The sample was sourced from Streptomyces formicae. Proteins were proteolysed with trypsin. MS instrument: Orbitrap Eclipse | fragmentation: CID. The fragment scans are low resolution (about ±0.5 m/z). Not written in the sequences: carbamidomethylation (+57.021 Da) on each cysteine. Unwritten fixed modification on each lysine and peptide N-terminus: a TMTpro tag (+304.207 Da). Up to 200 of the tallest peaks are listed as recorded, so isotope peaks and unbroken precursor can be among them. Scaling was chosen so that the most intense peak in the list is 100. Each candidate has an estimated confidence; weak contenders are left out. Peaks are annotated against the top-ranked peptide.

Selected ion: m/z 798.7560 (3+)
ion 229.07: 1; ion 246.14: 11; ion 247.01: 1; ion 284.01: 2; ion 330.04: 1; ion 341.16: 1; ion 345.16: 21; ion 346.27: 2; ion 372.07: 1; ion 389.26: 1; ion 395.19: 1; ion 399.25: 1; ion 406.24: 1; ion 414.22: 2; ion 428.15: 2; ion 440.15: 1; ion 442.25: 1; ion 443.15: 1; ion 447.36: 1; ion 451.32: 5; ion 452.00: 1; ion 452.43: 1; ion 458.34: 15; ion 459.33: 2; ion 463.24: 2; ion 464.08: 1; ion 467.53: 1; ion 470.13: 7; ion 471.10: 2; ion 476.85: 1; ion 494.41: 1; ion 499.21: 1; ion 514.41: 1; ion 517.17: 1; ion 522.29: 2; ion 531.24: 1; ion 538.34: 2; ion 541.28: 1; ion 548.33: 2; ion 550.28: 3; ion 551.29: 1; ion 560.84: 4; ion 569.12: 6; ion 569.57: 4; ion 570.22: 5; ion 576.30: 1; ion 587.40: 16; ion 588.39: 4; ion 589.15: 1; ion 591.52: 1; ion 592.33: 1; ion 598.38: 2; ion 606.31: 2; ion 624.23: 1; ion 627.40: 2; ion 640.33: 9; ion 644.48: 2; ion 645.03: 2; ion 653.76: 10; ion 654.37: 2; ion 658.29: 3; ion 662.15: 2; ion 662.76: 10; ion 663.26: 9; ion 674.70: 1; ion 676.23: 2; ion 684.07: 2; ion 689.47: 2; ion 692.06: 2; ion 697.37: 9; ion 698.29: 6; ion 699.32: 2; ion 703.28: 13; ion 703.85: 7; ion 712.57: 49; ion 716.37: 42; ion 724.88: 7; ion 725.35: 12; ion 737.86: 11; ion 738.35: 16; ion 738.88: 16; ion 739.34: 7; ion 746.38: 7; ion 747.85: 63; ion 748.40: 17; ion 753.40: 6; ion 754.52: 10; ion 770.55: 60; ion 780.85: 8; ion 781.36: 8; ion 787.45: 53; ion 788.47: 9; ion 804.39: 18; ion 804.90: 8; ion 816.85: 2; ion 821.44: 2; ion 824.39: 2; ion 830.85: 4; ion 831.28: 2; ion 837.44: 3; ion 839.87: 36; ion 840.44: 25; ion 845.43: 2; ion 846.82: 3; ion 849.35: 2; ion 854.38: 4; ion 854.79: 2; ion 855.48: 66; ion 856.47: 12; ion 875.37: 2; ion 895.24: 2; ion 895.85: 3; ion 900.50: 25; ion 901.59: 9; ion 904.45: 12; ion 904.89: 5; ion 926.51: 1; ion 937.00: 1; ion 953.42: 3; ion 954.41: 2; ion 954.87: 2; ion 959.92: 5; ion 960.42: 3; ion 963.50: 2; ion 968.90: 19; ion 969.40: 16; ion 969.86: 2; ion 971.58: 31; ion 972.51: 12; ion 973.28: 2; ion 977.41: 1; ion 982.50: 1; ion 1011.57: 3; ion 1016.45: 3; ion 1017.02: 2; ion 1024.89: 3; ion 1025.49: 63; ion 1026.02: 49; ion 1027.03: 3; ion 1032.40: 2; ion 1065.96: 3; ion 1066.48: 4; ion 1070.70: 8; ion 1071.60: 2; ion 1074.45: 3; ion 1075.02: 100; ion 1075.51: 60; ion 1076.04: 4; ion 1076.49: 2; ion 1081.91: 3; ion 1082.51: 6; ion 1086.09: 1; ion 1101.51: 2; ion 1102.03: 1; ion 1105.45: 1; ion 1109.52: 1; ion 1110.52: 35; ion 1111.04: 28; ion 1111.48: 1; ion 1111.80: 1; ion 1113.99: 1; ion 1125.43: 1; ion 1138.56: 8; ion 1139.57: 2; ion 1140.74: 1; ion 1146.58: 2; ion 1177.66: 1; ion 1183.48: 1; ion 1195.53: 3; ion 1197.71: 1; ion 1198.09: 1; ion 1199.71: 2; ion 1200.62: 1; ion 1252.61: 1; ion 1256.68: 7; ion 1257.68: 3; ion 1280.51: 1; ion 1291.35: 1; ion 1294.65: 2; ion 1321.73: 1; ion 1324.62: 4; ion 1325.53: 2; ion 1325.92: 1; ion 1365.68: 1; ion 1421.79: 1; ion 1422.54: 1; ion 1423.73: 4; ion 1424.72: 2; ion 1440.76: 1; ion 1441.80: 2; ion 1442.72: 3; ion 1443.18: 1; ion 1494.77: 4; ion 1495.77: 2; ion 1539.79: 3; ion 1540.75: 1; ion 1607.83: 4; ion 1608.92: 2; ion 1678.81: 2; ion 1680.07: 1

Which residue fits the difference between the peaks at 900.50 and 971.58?
The observed gap, 71.08, agrees with the residue mass of alanine (A), 71.04.

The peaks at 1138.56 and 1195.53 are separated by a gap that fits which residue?
Between the peaks lies a gap of 56.97, matching glycine (G), for which the residue mass is 57.02.

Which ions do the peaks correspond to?
y_2 = 246.14; y_3 = 345.16; y_4 = 458.34; y_5 = 587.40; y_6 = 716.37; y_7 = 787.45; y_8 = 900.50; y_9 = 971.58; y_10 = 1070.70; y_12 = 1256.68; y_14 = 1442.72; y_15 = 1539.79; y_15^2 = 770.55; b_3 = 550.28; b_4 = 697.37; b_5 = 754.52; b_6 = 855.48; b_9 = 1138.56; b_10 = 1195.53; b_11 = 1324.62; b_11^2 = 662.76; b_12 = 1423.73; b_12^2 = 712.57; b_13 = 1494.77; b_13^2 = 747.85; b_14 = 1607.83; b_14^2 = 804.39; b_15^2 = 839.87; b_16^2 = 904.45; b_17^2 = 968.90; b_18^2 = 1025.49; b_19^2 = 1075.02; b_20^2 = 1110.52; b_6-H2O = 837.44; b_11-H2O^2 = 653.76; b_12-H2O^2 = 703.28; b_13-H2O^2 = 738.88; y_4 iso1 = 459.33; b_3 iso1 = 551.29; y_5 iso1 = 588.39; y_7 iso1 = 788.47; b_6 iso1 = 856.47; y_8 iso1 = 901.59; y_9 iso1 = 972.51; y_10 iso1 = 1071.60; b_9 iso1 = 1139.57; y_12 iso1 = 1257.68; b_11 iso1 = 1325.53; b_12 iso1 = 1424.72; b_13 iso1 = 1495.77; y_15 iso1 = 1540.75; b_14 iso1 = 1608.92

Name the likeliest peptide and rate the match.
GTSFGTPGEGEVALAEEIVAR, almost certain, 99%

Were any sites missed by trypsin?
No missed sites.

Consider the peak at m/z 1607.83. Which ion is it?
Identity of m/z 1607.83: b_14 - the first 14 residues (GTSFGTPGEGEVAL), charge 1+.

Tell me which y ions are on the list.
y2, y3, y4, y5, y6, y7, y8, y9, y10, y12, y14 and y15.

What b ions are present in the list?
b3, b4, b5, b6, b9, b10, b11, b12, b13, b14, b15, b16, b17, b18, b19 and b20.